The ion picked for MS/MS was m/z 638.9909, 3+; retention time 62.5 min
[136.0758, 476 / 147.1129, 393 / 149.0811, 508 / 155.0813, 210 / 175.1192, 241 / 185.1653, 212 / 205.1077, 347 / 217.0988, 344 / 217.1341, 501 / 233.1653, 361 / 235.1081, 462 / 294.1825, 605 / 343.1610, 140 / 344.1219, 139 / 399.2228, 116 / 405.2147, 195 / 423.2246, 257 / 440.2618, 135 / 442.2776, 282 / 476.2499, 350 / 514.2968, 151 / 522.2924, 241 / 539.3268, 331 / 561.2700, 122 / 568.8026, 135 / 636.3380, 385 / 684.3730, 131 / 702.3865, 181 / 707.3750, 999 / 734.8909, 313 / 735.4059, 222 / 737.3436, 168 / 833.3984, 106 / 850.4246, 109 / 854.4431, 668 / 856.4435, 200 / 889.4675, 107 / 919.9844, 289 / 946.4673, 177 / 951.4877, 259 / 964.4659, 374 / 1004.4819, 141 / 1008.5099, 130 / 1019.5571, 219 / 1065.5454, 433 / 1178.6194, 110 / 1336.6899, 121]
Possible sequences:
* FDSTKGTIGGPFANVEFK (0.98)
Mods: none | Formula: C88H131N21O27 | Mass error: -0.8 ppm | Matched intensity: 54% | Bonds covered: 12 of 17 | Protein match: Acyl-CoA synthetase (PF3D7_1238800, Q8I535) | Species: Plasmodium falciparum | Neutral mass: 1913.951 Da | Residues whose order the peaks leave open: F1-K5, G6-T7
Interpreted peaks:
y1 147.1129
internal GP 155.0813
a2 235.1081
y2 294.1825
internal NVE 343.1610
y3-18 405.2147
y3 423.2246
y8^2+ 476.2499
y4 522.2924
b5-18 561.2700
y5 636.3380
y6 707.3750
b7 737.3436
b8-17 833.3984
b8 850.4246
y7 854.4431
b10-18 946.4673
y8 951.4877
b10 964.4659
y9 1008.5099
y10 1065.5454
y11 1178.6194
y13 1336.6899

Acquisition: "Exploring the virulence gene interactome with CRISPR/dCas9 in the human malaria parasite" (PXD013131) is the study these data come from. The sample derives from Plasmodium falciparum 3D7. Sample details: strain: 3D7. Proteolysis was carried out with trypsin. Acquisition details: instrument Q Exactive HF-X, fragmentation HCD.